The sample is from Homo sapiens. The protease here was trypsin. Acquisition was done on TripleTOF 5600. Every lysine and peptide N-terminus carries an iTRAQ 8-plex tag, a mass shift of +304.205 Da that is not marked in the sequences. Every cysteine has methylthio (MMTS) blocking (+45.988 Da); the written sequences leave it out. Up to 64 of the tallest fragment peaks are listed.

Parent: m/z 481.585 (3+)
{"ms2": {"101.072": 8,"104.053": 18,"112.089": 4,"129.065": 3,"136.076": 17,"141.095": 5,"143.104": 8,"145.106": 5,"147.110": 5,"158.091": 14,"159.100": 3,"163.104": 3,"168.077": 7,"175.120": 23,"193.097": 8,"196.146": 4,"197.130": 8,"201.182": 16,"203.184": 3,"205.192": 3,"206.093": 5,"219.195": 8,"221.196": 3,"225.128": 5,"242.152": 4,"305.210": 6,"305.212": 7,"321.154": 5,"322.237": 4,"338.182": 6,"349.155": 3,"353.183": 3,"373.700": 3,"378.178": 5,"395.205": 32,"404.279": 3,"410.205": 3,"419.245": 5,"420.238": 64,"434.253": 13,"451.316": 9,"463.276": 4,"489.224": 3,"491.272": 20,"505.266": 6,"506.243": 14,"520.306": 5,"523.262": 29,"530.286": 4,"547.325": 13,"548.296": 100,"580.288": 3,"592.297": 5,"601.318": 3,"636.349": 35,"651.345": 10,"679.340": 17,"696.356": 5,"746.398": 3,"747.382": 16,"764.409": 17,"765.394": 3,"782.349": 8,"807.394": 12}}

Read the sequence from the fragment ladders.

Precursor m/z 481.585, charge 3+, neutral mass 1441.733 Da.

The y ladder begins at 19.018 (water plus a proton) and is read from the C-terminus:
y1 175.120: +156.102 = R
y2 338.182: +163.062 = Y
y3 395.205: +57.023 = G
y4 523.262: +128.057 = Q
y5 636.349: +113.087 = L/I
y6 764.409: +128.060 = Q
From the last y ion up to MH+: 678.33 = unidentified residues

b ladder, read from the N-terminal end, beginning with a proton (1.007):
b1 420.238: +419.231 = D with the terminal +304.21
b2 491.272: +71.034 = A
b3 548.296: +57.024 = G
b4 679.340: +131.044 = M
b5 807.394: +128.054 = Q

The peptide DAGMQLQGYR is the match, with a theoretical mass of 1441.729 Da. The mass differences alone cannot distinguish L from I.

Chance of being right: 99%
Fragment matches:
y1	175.120
y2	338.182
y3	395.205
y4	523.262
y5	636.349
y6	764.409
b1	420.238
b2	491.272
b3	548.296
b4	679.340
b5	807.394
y1-17	158.091
y2-17	321.154
y3-17	378.178
y4-17	506.243
y6-17	747.382
b3-18	530.286
a2	463.276
a3	520.306
a4	651.345
AG internal	129.065
QL internal	242.152
immonium Q	101.072
immonium M	104.053
immonium Y	136.076
cleaved tag	305.212